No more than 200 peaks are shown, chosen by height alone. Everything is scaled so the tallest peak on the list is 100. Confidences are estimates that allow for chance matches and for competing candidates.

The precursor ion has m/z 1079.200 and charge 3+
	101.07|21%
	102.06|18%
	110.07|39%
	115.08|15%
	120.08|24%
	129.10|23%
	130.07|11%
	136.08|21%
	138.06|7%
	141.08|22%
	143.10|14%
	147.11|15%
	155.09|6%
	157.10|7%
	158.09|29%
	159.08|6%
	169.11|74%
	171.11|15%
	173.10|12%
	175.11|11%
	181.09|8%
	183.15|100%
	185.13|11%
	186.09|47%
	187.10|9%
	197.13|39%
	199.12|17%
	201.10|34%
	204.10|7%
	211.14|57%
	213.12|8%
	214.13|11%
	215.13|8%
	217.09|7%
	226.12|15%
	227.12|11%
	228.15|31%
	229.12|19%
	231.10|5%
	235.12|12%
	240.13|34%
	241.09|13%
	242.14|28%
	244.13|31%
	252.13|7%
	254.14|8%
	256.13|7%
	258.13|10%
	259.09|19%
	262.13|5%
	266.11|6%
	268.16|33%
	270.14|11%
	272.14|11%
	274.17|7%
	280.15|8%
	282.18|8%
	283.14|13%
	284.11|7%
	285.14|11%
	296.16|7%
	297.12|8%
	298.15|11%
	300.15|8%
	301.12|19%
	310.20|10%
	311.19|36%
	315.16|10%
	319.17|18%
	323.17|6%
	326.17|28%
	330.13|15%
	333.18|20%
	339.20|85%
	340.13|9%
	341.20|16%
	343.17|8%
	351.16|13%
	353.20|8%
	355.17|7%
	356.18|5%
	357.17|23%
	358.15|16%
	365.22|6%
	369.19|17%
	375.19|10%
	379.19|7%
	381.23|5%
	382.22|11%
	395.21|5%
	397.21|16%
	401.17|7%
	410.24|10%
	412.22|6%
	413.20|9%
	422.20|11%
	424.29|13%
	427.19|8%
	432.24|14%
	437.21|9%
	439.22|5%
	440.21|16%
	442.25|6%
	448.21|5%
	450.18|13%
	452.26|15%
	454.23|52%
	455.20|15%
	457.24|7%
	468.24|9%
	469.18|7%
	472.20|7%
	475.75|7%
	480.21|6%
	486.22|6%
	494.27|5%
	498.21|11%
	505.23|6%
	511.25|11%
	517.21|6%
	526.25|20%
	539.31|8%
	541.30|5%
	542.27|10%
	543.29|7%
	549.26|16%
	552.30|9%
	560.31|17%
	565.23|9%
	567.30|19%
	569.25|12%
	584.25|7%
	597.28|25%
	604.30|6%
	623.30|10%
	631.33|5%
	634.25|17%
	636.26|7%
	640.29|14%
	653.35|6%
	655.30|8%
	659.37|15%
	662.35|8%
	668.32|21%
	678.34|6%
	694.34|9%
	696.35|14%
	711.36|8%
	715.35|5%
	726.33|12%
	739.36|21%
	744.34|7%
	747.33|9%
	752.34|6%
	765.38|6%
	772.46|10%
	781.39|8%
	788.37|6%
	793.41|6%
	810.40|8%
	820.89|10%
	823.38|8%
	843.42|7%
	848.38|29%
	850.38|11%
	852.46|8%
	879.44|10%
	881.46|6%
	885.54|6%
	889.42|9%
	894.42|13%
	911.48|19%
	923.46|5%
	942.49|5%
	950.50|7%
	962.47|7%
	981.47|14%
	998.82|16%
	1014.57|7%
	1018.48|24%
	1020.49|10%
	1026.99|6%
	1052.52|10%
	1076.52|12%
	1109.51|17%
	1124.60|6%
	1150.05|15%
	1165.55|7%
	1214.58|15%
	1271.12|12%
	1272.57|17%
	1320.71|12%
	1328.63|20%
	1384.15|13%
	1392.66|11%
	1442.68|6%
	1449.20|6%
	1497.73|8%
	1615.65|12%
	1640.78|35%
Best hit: AGLPLQDLEFVQFHPTGIYGAGC(mmts)LITEGSR, probable
Formula: C145H223N37O43S2 | Calculated mass: 3234.5842 Da | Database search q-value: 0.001 | From protein: Succinate dehydrogenase [ubiquinone] flavoprotein subunit, mitochondrial (KY290_016150, A0ABQ7VWM6) | Residues: 268-297 | Taxon: Solanum tuberosum | Residues the ladder does not order: A1-L3, Q12-F13, P15-T16, G17-I18, G20-L24, G28-R30
Fragment annotation:
319.17	y3+
448.21	y4+
549.26	y5+
662.35	y6+
1109.51	y11+
1272.57	y12+
1442.68	y14+
1640.78	y16+
820.89	y16++
889.42	y17++
1026.99	y19++
1076.52	y20++
1150.05	y21++
1214.58	y22++
1271.12	y23++
1328.63	y24++
1392.66	y25++
1449.20	y26++
1497.73	y27++
998.82	y27+++
339.20	b4+
158.09	y1-NH3+
1384.15	y25-NH3++
678.34	b7-NH3+
101.07	a2+
186.09	internal GAG
256.13	internal PTG
357.17	internal LQD
454.23	internal PLQD
486.22	internal QDLE
505.23	internal DLEF
696.35	internal PLQDLE
102.06	E immonium
110.07	H immonium
120.08	F immonium
136.08	Y immonium

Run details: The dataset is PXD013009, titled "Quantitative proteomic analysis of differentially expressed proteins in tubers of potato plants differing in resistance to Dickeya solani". Sampled organism(s): Solanum tuberosum. Lyophilized tuber tissue solubilized in ammonium bicarbonate/SDS, acetone precipitated, Lys-C and trypsin digested; nanoACQUITY BEH C18 nano-LC (5-35% acetonitrile, 180 min) coupled to Q Exactive, data-dependent MS/MS. Conditions of this sample: material: tuber tissue. Protease: trypsin. Spectrometer: Q Exactive.